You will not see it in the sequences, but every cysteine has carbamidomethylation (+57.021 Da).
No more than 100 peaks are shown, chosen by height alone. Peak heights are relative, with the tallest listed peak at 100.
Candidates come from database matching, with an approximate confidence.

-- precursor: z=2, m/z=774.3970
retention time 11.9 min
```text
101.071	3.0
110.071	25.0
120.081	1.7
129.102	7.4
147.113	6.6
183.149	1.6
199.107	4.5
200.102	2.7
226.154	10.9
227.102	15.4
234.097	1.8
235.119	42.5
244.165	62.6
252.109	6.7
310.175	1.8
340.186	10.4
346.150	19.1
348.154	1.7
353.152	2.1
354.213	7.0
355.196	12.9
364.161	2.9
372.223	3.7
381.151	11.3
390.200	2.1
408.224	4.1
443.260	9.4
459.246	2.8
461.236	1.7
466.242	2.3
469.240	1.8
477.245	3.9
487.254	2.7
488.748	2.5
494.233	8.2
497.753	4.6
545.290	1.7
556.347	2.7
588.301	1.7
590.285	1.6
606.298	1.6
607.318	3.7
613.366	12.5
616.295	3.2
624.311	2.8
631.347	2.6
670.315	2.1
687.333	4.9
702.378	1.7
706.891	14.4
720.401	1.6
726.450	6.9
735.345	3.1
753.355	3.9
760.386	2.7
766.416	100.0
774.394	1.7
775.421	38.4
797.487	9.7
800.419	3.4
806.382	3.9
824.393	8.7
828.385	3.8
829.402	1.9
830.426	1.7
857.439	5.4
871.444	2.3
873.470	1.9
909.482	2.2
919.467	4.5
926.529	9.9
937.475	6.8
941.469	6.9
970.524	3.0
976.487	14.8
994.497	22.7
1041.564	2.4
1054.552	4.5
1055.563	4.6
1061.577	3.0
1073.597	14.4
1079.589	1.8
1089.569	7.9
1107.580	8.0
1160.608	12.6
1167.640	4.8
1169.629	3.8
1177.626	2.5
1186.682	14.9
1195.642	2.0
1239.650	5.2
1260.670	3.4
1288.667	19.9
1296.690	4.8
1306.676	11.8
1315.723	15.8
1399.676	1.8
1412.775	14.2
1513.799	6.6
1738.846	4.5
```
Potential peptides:
- GGHEIILSAFDNFK (0.90)
Modified residues: none; Error: +0.9 ppm; Explained intensity: 13%; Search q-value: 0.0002; Residues whose order the peaks leave open: G1-H3, S8-A9, F10-D11, N12-F13
Peaks accounted for: immonium H 110.071; immonium F 120.081; y1-H2O 129.102; y1 147.113; b3-H2O 234.097; b3 252.109; b4 381.151; y3 408.224; a5 466.242; b5 494.233; b6 607.318; y5 670.315; b7 720.401; prec 2+ 774.394; y7 828.385; y8 941.469; y9 1054.552; y10 1167.640; y11 1296.690
Apparently also in the isolation window: AASPLGSPELCPSALHGLSQAMK (3+), giving y4 477.245; y8 871.444; y10 1055.563; y12 1239.650; y13 1399.676; y16 1738.846

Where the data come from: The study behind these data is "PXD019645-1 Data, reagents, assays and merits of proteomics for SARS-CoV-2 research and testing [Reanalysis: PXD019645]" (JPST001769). Digestion enzyme: trypsin. Acquisition instrument: Orbitrap Fusion Lumos.